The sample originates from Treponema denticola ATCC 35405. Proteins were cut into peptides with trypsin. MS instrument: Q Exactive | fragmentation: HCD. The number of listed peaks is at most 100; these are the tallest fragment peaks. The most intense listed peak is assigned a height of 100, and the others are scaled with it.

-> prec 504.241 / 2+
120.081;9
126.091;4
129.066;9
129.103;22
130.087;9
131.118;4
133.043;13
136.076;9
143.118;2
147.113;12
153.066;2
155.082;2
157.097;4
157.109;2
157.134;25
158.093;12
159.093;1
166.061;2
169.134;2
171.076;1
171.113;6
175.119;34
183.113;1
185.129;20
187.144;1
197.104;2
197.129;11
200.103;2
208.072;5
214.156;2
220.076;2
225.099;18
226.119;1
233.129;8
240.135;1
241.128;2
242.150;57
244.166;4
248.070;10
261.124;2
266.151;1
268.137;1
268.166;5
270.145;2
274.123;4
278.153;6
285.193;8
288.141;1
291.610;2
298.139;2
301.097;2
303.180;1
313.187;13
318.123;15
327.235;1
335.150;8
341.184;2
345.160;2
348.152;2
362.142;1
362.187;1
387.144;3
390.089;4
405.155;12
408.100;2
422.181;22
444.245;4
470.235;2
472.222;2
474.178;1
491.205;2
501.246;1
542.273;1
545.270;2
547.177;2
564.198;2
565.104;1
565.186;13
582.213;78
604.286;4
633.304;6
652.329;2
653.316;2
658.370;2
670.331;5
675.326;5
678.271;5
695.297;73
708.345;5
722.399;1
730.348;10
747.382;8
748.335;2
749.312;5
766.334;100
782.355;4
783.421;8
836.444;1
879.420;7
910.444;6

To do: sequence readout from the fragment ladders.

The precursor at m/z 504.241 with charge 2+ has a neutral mass of 1006.467 Da.

y series, C-terminal residue first, counted from water plus a proton (19.018):
y1 175.119: +156.101 = R
y2 335.150: +160.031 = C(+57.02)
y3 422.181: +87.031 = S
y4 582.213: +160.032 = C(+57.02)
y5 695.297: +113.084 = L/I
y6 766.334: +71.037 = A
y7 879.420: +113.086 = L/I
Interval from the last y ion to the full peptide (MH+): 128.05 = maybe Q, or A + G; order not shown

b ions: N-terminus first, starting mass one proton (1.007):
b 129.066: +128.059 = maybe Q, or A + G; order not shown
b 242.150: +113.084 = L/I
b 313.187: +71.037 = A

Result: [128.059]LALC(cam)SC(cam)R, incomplete where a mass is shown. Each L may be isoleucine.

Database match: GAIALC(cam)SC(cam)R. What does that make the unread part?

The gap of 128.059 is GA, calculated 128.059.
The whole peptide comes to 1006.469 Da, against 1006.467 measured.

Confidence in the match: confident, 99%
Labelled peaks:
mz,ion
766.334,y6
582.213,y4
695.297,y5
242.150,b3
175.119,y1
157.134,internal AI-28
422.181,y3
185.129,internal AI
318.123,y2-17
313.187,b4
565.186,y4-17
133.043,C(cam) immonium
405.155,y3-17
158.093,y1-17
248.070,internal C(cam)S
129.066,b2
335.150,y2
285.193,a4
879.420,y7
678.271,y5-17
749.312,y6-17
274.123,internal LC(cam)
390.089,internal C(cam)SC(cam)-18
345.160,internal ALC(cam)
214.156,a3
220.076,internal C(cam)S-28
408.100,internal C(cam)SC(cam)
291.610,y4^2
564.198,y4-18
157.109,y1-18
348.152,y5^2